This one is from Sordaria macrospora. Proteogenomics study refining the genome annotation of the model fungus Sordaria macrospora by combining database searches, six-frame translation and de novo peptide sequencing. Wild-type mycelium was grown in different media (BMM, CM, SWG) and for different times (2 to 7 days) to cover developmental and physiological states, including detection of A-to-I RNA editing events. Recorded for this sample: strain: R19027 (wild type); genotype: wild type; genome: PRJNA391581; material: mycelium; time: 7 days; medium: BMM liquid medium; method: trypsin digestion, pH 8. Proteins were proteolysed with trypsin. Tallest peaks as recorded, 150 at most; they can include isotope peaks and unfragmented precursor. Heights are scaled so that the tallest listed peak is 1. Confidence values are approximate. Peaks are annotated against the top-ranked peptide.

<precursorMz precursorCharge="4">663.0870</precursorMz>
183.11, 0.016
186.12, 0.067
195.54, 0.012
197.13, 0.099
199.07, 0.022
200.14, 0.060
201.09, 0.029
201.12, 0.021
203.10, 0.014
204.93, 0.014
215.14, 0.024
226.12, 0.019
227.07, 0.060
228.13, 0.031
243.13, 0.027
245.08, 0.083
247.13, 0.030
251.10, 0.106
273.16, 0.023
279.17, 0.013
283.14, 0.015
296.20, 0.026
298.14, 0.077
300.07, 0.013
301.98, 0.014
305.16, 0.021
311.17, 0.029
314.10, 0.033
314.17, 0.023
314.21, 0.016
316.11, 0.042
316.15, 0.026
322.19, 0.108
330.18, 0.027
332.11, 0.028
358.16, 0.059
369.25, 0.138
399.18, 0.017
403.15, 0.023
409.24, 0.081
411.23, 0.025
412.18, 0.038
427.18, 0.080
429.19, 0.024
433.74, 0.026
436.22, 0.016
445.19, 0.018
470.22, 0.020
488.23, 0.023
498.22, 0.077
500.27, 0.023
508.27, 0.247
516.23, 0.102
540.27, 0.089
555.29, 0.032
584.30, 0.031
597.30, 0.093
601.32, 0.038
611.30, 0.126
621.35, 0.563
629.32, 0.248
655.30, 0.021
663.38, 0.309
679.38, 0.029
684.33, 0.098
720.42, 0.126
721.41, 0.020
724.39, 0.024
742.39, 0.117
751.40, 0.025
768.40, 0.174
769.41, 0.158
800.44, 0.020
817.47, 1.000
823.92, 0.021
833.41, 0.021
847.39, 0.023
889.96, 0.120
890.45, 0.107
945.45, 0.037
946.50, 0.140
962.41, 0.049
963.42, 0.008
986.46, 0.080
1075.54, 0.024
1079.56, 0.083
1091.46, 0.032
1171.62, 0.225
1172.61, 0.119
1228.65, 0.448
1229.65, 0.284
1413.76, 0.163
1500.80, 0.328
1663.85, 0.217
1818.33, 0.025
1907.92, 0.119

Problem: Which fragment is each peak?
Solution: 322.19 -> y2, 508.27 -> y3, 621.35 -> y4, 311.17 -> y4 2+, 720.42 -> y5, 817.47 -> y6, 409.24 -> y6 2+, 946.50 -> y7, 1171.62 -> y9, 1228.65 -> y10, 1413.76 -> y12, 1500.80 -> y13, 1663.85 -> y14, 555.29 -> y14 3+, 889.96 -> y15 2+, 1907.92 -> y16, 314.17 -> b3, 429.19 -> b4, 516.23 -> b5, 629.32 -> b6, 742.39 -> b7, 986.46 -> b9, 305.16 -> y2-NH3, 800.44 -> y6-NH3, 823.92 -> y14-NH3 2+, 945.45 -> y16-H2O 2+, 498.22 -> b5-H2O, 611.30 -> b6-H2O, 724.39 -> b7-H2O, 488.23 -> a5, 601.32 -> a6, 183.11 -> internal-SL-H2O, 186.12 -> internal-GK, 197.13 -> internal-PV, 201.09 -> internal-AE, 201.12 -> internal-SL, 215.14 -> internal-LE-CO, 226.12 -> internal-PQ, 227.07 -> internal-ED-H2O, 243.13 -> internal-LE, 245.08 -> internal-ED, 251.10 -> internal-YS, 273.16 -> internal-SGK, 283.14 -> internal-GPQ, 296.20 -> internal-SLL-H2O, 298.14 -> internal-DSL-H2O, 314.10 -> internal-EDS-H2O, 314.21 -> internal-SLL, 316.11 -> internal-AED, 316.15 -> internal-DSL, 330.18 -> internal-SGKG, 332.11 -> internal-EDS, 358.16 -> internal-LED, 403.15 -> internal-AEDS, 412.18 -> internal-GPQE, 436.22 -> internal-YSGK, 445.19 -> internal-EDSL, 1229.65 -> y10 isotope

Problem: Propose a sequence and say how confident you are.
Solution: LAEDSLLEDYSGKGPQEPVLWFR
Confidence: very high, 99%

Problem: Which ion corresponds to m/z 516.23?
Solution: At m/z 516.23: b5, corresponding to the first 5 residues (LAEDS), charge 1+.

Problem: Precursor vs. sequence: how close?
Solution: A theoretical m/z of 663.0853 puts the error at +2.5 ppm.

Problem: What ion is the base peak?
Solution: Peak m/z 817.47 -> y6: the last 6 residues (PVLWFR), charge 1+.